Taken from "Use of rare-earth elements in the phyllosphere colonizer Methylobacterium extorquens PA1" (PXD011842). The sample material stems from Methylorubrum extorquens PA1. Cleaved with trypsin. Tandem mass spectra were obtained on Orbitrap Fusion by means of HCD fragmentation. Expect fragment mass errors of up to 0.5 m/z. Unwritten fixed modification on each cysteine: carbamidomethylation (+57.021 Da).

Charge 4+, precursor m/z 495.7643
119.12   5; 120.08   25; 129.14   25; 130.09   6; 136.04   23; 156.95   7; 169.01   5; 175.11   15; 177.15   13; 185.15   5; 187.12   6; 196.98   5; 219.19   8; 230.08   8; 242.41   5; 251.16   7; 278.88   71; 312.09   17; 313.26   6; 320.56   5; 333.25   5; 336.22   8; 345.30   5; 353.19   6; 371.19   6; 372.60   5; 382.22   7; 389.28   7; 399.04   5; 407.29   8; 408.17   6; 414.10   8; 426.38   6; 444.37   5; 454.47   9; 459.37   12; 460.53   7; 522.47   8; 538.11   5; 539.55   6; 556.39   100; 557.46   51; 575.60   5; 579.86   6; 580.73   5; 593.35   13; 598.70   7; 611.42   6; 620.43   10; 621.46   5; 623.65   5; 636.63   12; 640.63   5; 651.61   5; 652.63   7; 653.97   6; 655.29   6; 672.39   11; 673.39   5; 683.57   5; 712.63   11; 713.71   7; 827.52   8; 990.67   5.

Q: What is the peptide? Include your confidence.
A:
  IKTLTTQGFYDGVPFHR, 98%

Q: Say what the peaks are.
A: y4 (556.39); y4++ (278.88); F immonium (120.08); Y immonium (136.04); y2 (312.09); y1 (175.11); y3 (459.37); y12++ (712.63); y7 (827.52); b2 (242.41); b9 (990.67)

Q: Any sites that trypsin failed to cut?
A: 1, after K2.